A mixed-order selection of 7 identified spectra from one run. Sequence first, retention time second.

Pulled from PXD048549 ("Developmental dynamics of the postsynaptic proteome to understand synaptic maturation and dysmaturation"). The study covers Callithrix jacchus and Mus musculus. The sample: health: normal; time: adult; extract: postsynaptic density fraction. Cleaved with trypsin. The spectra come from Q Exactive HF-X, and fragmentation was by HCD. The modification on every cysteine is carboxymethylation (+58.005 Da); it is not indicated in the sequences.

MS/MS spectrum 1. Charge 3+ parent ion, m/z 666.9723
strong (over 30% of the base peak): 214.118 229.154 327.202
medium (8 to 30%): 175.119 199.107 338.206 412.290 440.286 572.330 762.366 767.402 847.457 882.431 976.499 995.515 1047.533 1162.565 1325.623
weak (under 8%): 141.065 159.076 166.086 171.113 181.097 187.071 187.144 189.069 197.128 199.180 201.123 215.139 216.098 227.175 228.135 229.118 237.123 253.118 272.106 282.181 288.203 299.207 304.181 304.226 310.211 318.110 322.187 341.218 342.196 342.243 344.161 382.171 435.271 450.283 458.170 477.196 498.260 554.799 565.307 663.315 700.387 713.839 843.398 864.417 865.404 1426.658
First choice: GTMGEPTYDAEFQHFLR
Posterior probability: 0.99
Annotation: b2-18 (141.065) | b2 (159.076) | y1 (175.119) | b3-18 (272.106) | y2 (288.203) | MGE internal (318.110) | y3 (435.271) | b5-18 (458.170) | PTYD internal (477.196) | y4 (572.330) | y10(2+) (663.315) | y5 (700.387) | y11(2+) (713.839) | y12(2+) (762.366) | y6 (847.457) | y7 (976.499) | y8 (1047.533) | y9 (1162.565) | y10 (1325.623)
Elution time: 207.4 minutes

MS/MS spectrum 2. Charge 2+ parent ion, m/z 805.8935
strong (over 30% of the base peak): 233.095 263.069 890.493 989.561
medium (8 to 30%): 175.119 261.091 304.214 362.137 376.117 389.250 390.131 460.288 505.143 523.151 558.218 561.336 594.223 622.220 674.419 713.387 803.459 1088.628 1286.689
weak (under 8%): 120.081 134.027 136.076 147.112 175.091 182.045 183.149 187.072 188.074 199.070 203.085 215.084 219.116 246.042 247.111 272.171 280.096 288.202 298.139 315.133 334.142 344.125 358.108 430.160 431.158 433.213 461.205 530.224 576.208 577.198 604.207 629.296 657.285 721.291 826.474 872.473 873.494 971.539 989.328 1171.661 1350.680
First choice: CVDM[+15.9949]VVSELTATIR
Posterior probability: 0.99
Annotation: a1 (134.027) | y1 (175.119) | M[+15.9949]V-28 internal (219.116) | a2 (233.095) | M[+15.9949]V internal (247.111) | b2 (261.091) | DM[+15.9949] internal (263.069) | y2 (288.202) | b3-18 (358.108) | VDM[+15.9949] internal (362.137) | b3 (376.117) | y3 (389.250) | M[+15.9949]VVS internal (433.213) | y4 (460.288) | VDM[+15.9949]V internal (461.205) | b4-18 (505.143) | b4 (523.151) | b5-64 (558.218) | y5 (561.336) | a5 (594.223) | b5-18 (604.207) | b5 (622.220) | y6 (674.419) | b6 (721.291) | y7 (803.459) | y8 (890.493) | y9 (989.561) | y10 (1088.628) | y11-64 (1171.661) | y12-64 (1286.689) | y12 (1350.680)
Elution time: 219.9 minutes

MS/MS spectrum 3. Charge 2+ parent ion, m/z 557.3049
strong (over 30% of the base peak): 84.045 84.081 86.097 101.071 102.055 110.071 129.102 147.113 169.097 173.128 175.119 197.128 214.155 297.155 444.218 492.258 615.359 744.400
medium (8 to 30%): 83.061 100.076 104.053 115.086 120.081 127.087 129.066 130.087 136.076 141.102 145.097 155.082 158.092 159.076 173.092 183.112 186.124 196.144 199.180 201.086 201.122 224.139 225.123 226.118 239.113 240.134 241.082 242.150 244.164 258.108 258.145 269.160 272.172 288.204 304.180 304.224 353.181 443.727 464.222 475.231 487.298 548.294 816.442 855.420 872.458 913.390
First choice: QLQEGAAQLR
Posterior probability: 0.99
Annotation: imm(E-18) (84.045) | imm(L/I) (86.097) | a1 (101.071) | imm(E) (102.055) | y1-17 (158.092) | y1 (175.119) | a2 (214.155) | b2-18 (224.139) | b2-17 (225.123) | b2 (242.150) | EGA internal (258.108) | y2 (288.204) | b3-17 (353.181) | y4 (487.298) | precursor-18(2+) (548.294) | y6 (615.359) | y7 (744.400) | y8 (872.458)
Elution time: 72.2 minutes

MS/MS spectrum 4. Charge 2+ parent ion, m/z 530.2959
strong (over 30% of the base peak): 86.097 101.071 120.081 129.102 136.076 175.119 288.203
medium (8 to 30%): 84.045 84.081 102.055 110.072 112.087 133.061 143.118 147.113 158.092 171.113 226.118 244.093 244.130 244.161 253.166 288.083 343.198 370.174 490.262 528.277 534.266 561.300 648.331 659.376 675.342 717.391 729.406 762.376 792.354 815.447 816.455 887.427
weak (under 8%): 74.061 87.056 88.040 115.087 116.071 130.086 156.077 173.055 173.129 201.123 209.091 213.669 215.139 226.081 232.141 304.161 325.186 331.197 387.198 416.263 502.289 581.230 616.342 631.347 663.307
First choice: DKVTALAEGR
Posterior probability: 0.95
Annotation: imm(T) (74.061) | imm(E-18) (84.045) | imm(K-17) (84.081) | imm(L/I) (86.097) | a1 (88.040) | imm(E) (102.055) | imm(R-17) (112.087) | y1-17 (158.092) | y1 (175.119) | b2-18 (226.118) | y2 (232.141) | b2 (244.130) | b3-18 (325.186) | b3 (343.198) | y5-17 (528.277) | y6 (616.342) | y7 (717.391) | y8 (816.455)
Elution time: 69.6 minutes

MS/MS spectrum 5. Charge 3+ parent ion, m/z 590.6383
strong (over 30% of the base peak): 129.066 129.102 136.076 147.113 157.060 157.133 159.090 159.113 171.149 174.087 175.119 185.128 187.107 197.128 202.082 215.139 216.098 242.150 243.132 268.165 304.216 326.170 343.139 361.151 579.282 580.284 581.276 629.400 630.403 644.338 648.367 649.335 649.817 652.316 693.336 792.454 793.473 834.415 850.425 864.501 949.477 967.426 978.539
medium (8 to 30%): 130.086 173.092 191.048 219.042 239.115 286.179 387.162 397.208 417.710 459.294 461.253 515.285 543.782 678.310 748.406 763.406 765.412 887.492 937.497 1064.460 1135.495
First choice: VSVVSPDHVSDSTVSVR
Posterior probability: 0.99
Annotation: a2 (159.113) | y1 (175.119) | b2 (187.107) | b3-18 (268.165) | b3 (286.179) | y10(2+) (543.782) | y6 (648.367) | y12(2+) (649.817) | y13(2+) (693.336) | y7 (763.406) | y8 (850.425) | y9 (949.477)
Elution time: 163.2 minutes

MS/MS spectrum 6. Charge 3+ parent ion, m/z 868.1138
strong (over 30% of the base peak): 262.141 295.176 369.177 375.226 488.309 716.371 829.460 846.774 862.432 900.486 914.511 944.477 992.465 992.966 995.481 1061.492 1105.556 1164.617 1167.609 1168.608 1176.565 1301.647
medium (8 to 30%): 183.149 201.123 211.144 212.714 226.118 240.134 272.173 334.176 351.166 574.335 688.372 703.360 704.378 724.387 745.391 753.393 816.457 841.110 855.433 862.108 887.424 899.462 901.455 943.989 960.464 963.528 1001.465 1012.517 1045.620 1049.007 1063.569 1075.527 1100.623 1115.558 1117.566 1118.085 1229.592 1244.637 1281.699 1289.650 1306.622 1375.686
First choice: [-17.0265]-QGVTPLHLASQEGHTDM[+15.9949]VTLLLDK
Posterior probability: 0.99
Annotation: PL-28 internal (183.149) | VT internal (201.123) | PL internal (211.144) | a3 (240.134) | y2 (262.141) | b4-18 (351.166) | b4 (369.177) | y3 (375.226) | y4 (488.309) | b7 (716.371) | b8 (829.460) | precursor-64(3+) (846.774) | precursor-18(3+) (862.108) | precursor-17(3+) (862.432) | y16(2+) (887.424) | b9 (900.486) | y17(2+) (943.989) | b19-18(2+) (992.465) | b19-17(2+) (992.966) | b19(2+) (1001.465) | y18(2+) (1012.517) | b20-18(2+) (1049.007) | y9 (1063.569) | y10-64 (1100.623) | b21-18(2+) (1105.556) | y20(2+) (1117.566) | y10 (1164.617) | b12 (1244.637) | b13 (1301.647)
Elution time: 211.7 minutes

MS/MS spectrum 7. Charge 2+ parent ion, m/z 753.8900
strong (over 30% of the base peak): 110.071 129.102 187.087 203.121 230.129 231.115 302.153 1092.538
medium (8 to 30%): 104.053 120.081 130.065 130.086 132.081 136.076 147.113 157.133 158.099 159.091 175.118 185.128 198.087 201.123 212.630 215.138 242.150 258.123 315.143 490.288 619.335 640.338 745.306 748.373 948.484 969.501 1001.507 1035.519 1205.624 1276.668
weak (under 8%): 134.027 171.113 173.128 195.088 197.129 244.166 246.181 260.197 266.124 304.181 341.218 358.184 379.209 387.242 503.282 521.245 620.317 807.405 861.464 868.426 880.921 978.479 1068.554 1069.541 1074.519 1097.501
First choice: MVALGSSLEETEIK
Posterior probability: 0.99
Annotation: imm(M) (104.053) | y1-18 (129.102) | y1-17 (130.086) | y1 (147.113) | AL-28 internal (157.133) | VA internal (171.113) | SL-28 internal (173.128) | AL internal (185.128) | SL internal (201.123) | a2 (203.121) | b2 (231.115) | ALG internal (242.150) | y2 (260.197) | b3 (302.153) | VALG internal (341.218) | y4 (490.288) | y5 (619.335) | y6 (748.373) | y7 (861.464) | y8 (948.484) | y9 (1035.519) | y10-18 (1074.519) | y10 (1092.538) | y11 (1205.624) | y12 (1276.668)
Elution time: 198.8 minutes